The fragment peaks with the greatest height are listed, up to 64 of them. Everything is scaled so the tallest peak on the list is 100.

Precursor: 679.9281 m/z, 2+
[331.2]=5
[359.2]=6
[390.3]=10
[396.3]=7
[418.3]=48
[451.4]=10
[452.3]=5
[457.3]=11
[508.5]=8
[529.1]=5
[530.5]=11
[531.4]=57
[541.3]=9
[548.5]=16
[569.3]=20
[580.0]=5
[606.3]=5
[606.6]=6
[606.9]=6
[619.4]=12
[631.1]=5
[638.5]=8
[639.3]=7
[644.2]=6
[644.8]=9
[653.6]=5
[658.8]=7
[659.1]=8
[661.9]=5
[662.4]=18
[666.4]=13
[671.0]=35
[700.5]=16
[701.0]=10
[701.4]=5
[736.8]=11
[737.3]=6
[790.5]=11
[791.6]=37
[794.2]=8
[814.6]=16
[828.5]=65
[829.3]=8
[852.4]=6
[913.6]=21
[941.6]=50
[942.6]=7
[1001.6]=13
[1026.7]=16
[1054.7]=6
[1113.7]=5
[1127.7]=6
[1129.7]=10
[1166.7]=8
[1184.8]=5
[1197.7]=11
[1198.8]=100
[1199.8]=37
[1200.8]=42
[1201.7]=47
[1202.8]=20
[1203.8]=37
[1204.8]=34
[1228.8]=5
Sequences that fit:
#1 [+304.2071]-LLPWVLSAR [99%]
Mods: a TMTpro tag on the N-terminus
Backbone bonds with an ion: 7 of 8
Order not fixed by the main ion series: P3-W4
Annotation:
[331.2]=5 = ?
[359.2]=6 = ?
[390.3]=10 = a1
[396.3]=7 = ?
[418.3]=48 = b1
[451.4]=10 = ?
[452.3]=5 = ?
[457.3]=11 = ?
[508.5]=8 = ?
[529.1]=5 = ?
[530.5]=11 = ?
[531.4]=57 = b2
[541.3]=9 = ?
[548.5]=16 = ?
[569.3]=20 = ?
[580.0]=5 = ?
[606.3]=5 = ?
[606.6]=6 = ?
[606.9]=6 = ?
[619.4]=12 = ?
[631.1]=5 = ?
[638.5]=8 = ?
[639.3]=7 = ?
[644.2]=6 = ?
[644.8]=9 = ?
[653.6]=5 = ?
[658.8]=7 = ?
[659.1]=8 = ?
[661.9]=5 = ?
[662.4]=18 = ?
[666.4]=13 = ?
[671.0]=35 = prec-18^2+
[700.5]=16 = ?
[701.0]=10 = ?
[701.4]=5 = ?
[736.8]=11 = ?
[737.3]=6 = ?
[790.5]=11 = ?
[791.6]=37 = ?
[794.2]=8 = ?
[814.6]=16 = b4
[828.5]=65 = y7
[829.3]=8 = y7 isotope
[852.4]=6 = ?
[913.6]=21 = b5
[941.6]=50 = y8
[942.6]=7 = y8 isotope
[1001.6]=13 = ?
[1026.7]=16 = b6
[1054.7]=6 = ?
[1113.7]=5 = b7
[1127.7]=6 = ?
[1129.7]=10 = ?
[1166.7]=8 = b8-18
[1184.8]=5 = b8
[1197.7]=11 = ?
[1198.8]=100 = ?
[1199.8]=37 = ?
[1200.8]=42 = ?
[1201.7]=47 = ?
[1202.8]=20 = ?
[1203.8]=37 = ?
[1204.8]=34 = ?
[1228.8]=5 = ?

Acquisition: Sample from Streptomyces formicae. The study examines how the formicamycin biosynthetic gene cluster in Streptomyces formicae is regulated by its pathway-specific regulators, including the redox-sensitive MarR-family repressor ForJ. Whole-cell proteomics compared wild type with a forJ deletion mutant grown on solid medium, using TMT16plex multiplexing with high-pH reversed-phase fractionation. Sample conditions: material: whole-cell biomass; medium: SFM agar; time: 5 days growth. Enzyme used for proteolysis: trypsin. Run on Orbitrap Eclipse, fragmented with CID. Fragment m/z values are accurate only to about 0.5.